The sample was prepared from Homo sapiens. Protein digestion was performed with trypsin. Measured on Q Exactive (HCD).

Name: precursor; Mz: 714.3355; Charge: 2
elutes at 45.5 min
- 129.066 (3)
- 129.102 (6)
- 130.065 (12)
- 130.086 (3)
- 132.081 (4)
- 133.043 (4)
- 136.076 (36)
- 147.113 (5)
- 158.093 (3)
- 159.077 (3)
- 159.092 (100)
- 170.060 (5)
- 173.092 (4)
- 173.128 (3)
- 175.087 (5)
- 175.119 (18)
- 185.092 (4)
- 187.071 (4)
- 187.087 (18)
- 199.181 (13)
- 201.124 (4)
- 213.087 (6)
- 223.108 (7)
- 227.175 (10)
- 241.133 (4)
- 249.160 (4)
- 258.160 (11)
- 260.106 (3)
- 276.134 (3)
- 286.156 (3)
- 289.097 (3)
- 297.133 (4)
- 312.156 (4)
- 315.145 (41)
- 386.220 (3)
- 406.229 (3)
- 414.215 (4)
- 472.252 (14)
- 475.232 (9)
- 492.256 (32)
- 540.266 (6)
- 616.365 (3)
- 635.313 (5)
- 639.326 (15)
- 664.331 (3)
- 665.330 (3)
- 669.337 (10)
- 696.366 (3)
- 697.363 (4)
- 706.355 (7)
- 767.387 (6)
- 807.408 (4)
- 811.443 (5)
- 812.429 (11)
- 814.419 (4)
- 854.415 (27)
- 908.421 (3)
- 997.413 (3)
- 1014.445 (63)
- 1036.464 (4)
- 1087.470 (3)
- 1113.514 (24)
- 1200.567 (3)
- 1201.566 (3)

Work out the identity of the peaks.
y1	175.119
y4	492.256
y5	639.326
y6	767.387
y7	854.415
y8	1014.445
y9	1113.514
b2	129.066
b3	315.145
b4	414.215
y1-NH3	158.093
y4-NH3	475.232
y8-NH3	997.413
b3-H2O	297.133
a4	386.220
int. WV-CO	258.160
int. VC(+57.02)	260.106
int. QF	276.134
int. WV	286.156
Imm-C(cam)	133.043
Imm-Y	136.076
Imm-W	159.092

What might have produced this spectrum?
  GAWVC(+57.02)SQFPGYR [99%]

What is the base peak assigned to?
It is Imm-W at m/z 159.092: the immonium ion of tryptophan.